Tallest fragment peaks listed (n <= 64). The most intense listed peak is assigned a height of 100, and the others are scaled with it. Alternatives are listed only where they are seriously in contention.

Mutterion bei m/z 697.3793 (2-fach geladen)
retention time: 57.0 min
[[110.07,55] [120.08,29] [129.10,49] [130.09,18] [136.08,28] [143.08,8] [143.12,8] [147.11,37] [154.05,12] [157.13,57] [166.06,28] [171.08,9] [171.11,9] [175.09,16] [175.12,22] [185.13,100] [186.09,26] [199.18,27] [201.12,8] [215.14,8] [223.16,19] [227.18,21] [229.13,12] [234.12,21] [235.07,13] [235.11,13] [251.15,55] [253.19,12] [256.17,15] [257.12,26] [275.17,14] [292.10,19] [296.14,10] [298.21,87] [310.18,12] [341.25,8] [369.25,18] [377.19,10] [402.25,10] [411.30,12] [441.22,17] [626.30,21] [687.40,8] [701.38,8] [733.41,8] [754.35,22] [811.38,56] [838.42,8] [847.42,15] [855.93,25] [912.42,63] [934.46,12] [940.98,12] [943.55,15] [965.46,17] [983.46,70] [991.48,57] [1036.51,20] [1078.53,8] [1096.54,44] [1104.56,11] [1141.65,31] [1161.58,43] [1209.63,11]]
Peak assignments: 147.11 = y1 +K, 310.18 = y2 +Y, 441.22 = y3 +M, 626.30 = y5 +GQ, 754.35 = y7 +GA, 811.38 = y8 +G, 912.42 = y9 +T, 983.46 = y10 +A, 1096.54 = y11 +L, 1209.63 = y12 +I, 185.13 = b2 +AI, 298.21 = b3 +I, 411.30 = b4 +L, 129.10 = y1-H2O, 130.09 = y1-NH3, 965.46 = y10-H2O, 1078.53 = y11-H2O, 157.13 = a2, 186.09 = internal-GQ, 199.18 = internal-II-CO, 227.18 = internal-II, 257.12 = internal-AGQ, 136.08 = immonium Y
Candidate: AIILATGGAGQMYK, 99%
Elemental formula: C62H104N16O18S; Backbone bonds with an ion: 10 of 13; Precursor neutral mass: 1392.744 Da; Residues whose order the peaks leave open: A1-I2, G8-A9, G10-Q11

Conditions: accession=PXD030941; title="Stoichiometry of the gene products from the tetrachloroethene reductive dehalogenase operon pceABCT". The sample comes from Dehalobacter restrictus. Protease for the digest: trypsin. Fragment spectra were generated by HCD and measured on Orbitrap Exploris 480.